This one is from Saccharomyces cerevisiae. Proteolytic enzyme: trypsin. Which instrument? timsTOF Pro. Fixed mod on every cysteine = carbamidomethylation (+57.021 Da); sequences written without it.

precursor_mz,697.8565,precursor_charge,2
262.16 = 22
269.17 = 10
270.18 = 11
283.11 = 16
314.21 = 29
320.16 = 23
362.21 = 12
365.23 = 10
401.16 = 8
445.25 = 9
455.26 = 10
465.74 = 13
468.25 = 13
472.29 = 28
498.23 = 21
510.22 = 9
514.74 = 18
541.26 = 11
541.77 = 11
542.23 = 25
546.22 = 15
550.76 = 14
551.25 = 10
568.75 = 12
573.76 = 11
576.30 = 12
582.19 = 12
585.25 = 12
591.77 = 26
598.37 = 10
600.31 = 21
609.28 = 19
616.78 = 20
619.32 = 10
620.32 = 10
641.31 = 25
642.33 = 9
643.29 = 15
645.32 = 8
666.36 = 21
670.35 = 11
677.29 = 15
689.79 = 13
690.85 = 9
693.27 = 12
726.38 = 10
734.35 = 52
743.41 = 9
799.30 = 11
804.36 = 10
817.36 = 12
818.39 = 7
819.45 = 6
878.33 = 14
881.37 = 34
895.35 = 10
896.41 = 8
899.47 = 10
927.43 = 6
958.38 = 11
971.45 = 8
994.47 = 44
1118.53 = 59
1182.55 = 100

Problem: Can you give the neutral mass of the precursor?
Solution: 1393.698 Da, calculated as (m/z − 1.00728) × 2.

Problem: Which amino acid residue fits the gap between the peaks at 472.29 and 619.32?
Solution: The residue mass of methionine (M) with oxidation is 147.04, which matches the gap of 147.03.

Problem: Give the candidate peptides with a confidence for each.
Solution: LVTSIM(+15.99)DM(+15.99)PISR 99%

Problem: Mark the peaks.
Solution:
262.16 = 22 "y2"
269.17 = 10 "?"
270.18 = 11 "?"
283.11 = 16 "?"
314.21 = 29 "b3"
320.16 = 23 "?"
362.21 = 12 "?"
365.23 = 10 "?"
401.16 = 8 "?"
445.25 = 9 "?"
455.26 = 10 "y4-NH3"
465.74 = 13 "?"
468.25 = 13 "?"
472.29 = 28 "y4"
498.23 = 21 "?"
510.22 = 9 "?"
514.74 = 18 "?"
541.26 = 11 "y9++"
541.77 = 11 "y9++ isotope"
542.23 = 25 "?"
546.22 = 15 "?"
550.76 = 14 "?"
551.25 = 10 "?"
568.75 = 12 "?"
573.76 = 11 "?"
576.30 = 12 "?"
582.19 = 12 "?"
585.25 = 12 "?"
591.77 = 26 "y10++"
598.37 = 10 "?"
600.31 = 21 "?"
609.28 = 19 "?"
616.78 = 20 "?"
619.32 = 10 "y5"
620.32 = 10 "?"
641.31 = 25 "y11++"
642.33 = 9 "?"
643.29 = 15 "?"
645.32 = 8 "?"
666.36 = 21 "?"
670.35 = 11 "y6-CH4SO"
677.29 = 15 "?"
689.79 = 13 "?"
690.85 = 9 "?"
693.27 = 12 "?"
726.38 = 10 "?"
734.35 = 52 "y6"
743.41 = 9 "?"
799.30 = 11 "?"
804.36 = 10 "?"
817.36 = 12 "?"
818.39 = 7 "?"
819.45 = 6 "?"
878.33 = 14 "?"
881.37 = 34 "y7"
895.35 = 10 "?"
896.41 = 8 "?"
899.47 = 10 "?"
927.43 = 6 "?"
958.38 = 11 "?"
971.45 = 8 "?"
994.47 = 44 "y8"
1118.53 = 59 "?"
1182.55 = 100 "y10"

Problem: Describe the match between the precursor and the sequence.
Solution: Error in ppm: +2.8 (calculated m/z 697.8545).

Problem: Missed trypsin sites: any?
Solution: There are none.

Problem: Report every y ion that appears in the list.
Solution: y2, y4, y5, y6, y7, y8, y9, y10 and y11.

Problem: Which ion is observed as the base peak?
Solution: mz=1182.55; ion=y10; description=the last 10 residues (TSIMDMPISR), charge 1+